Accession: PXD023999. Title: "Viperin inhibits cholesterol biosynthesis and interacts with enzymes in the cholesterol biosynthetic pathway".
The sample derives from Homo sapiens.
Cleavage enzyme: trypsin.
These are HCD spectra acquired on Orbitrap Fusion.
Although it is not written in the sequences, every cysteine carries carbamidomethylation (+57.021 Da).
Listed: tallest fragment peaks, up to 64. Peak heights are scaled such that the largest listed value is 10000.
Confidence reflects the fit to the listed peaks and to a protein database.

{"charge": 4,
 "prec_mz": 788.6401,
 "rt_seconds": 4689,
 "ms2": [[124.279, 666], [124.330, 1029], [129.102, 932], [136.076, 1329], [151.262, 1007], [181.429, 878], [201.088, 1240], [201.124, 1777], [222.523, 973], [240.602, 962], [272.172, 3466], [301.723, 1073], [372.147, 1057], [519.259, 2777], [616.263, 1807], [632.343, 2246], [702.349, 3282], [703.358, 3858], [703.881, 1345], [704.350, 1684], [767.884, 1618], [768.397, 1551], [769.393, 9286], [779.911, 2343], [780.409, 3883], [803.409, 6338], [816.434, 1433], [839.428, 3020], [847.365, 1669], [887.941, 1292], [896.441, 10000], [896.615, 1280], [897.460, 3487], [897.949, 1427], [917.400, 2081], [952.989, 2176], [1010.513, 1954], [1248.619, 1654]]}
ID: IYQNIQDGSLDLN[+0.9840]AAESGVQHKPSAPQGGR
How sure: fair, 80%
Precursor neutral mass: 3150.531 Da
Matched peaks:
136.076: immonium Y
201.088: int AE
201.124: int SL
519.259: b4
632.343: b5
703.358: y14(2+)
767.884: y15(2+)
769.393: y8
803.409: y16(2+)
887.941: y18-NH3(2+)
896.441: y18(2+)
952.989: y19(2+)
1010.513: y20(2+)